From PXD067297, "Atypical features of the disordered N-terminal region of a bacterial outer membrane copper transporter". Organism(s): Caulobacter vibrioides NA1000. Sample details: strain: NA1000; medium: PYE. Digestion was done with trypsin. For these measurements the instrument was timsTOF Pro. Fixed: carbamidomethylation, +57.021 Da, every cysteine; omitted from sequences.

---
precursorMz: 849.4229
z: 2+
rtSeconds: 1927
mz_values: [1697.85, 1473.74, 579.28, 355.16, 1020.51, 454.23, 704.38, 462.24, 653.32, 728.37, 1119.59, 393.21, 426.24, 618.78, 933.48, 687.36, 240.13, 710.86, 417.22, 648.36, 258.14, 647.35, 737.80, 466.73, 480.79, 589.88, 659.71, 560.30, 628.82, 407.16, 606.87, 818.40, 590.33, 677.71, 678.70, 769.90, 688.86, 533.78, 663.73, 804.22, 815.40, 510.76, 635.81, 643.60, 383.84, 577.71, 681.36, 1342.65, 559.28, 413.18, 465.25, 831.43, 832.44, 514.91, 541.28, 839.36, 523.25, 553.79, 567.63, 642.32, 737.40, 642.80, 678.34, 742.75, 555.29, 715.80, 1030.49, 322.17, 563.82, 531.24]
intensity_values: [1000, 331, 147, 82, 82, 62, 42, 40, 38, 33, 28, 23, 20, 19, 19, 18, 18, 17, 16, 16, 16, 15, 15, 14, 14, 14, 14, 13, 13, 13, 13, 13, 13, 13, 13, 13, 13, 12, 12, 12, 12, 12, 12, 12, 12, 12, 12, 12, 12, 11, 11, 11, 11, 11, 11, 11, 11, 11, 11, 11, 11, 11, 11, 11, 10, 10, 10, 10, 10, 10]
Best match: [Gln->pyro-Glu]-QIPAADVSTQGGKWEK (0.99)
Mods: cyclisation to pyroglutamate on the N-terminus
Molecular formula: C75H116N20O25
Calculated monoisotopic mass: 1696.8420 Da
Mass error: -6.4 ppm
Share of listed intensity explained: 75%
Protein match: D-3-phosphoglycerate dehydrogenase (CCNA_03322, A0A0H3CCT7)
Residues: 117-132
Taxon: Caulobacter vibrioides
Neutral mass: 1696.831 Da
Order taken from the database: Q1-I2, A5-D6, W14-K16
Interpreted peaks: {"parent": 1697.85, "y14": 1473.74, "b6": 579.28, "int PAAD": 355.16, "y9": 1020.51, "y6": 704.38, "y3": 462.24, "y12++": 653.32, "y14-H2O++": 728.37, "y10": 1119.59, "b4": 393.21, "y8": 933.48, "y6-NH3": 687.36, "y5": 647.35, "y10++": 560.30, "y4": 590.33, "y13++": 688.86, "y7-NH3": 815.40, "y9++": 510.76, "y7": 832.44, "b7": 678.34, "b3": 322.17}